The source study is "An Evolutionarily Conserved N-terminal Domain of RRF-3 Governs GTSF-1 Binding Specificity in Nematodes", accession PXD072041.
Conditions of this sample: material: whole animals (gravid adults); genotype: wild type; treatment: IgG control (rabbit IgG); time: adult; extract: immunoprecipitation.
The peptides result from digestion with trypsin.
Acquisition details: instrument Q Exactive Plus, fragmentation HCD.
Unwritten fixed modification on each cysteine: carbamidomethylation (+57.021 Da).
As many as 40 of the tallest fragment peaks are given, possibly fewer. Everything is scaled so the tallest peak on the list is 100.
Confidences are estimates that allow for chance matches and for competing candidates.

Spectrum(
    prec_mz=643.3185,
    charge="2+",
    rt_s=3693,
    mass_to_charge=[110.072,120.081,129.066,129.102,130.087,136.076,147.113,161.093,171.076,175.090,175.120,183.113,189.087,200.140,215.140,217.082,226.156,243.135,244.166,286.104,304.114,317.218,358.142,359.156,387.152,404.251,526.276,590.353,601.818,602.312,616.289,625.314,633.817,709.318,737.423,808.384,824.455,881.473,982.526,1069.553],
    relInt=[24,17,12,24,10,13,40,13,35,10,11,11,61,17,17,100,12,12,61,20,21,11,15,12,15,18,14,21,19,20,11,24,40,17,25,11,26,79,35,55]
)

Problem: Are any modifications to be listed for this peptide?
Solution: None.

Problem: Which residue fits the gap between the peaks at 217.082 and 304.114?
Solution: The distance between the peaks is 87.032, which fits the residue mass of serine (S), 87.032.

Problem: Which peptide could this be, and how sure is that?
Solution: TDSTGSFSVSGLK
How sure: secure

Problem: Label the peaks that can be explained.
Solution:
147.113	y1+
317.218	y3+
404.251	y4+
590.353	y6+
737.423	y7+
824.455	y8+
881.473	y9+
982.526	y10+
1069.553	y11+
217.082	b2+
304.114	b3+
129.102	y1-H2O+
130.087	y1-NH3+
526.276	y11-H2O++
286.104	b3-H2O+
387.152	b4-H2O+
189.087	a2+
120.081	imm F

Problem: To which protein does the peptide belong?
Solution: Nra-4 (WBGene00092159, A0A8R1Y7I9, Pristionchus pacificus), residues 331 to 343.

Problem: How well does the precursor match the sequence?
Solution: Theory gives m/z 643.3172; the error is then +2.1 ppm.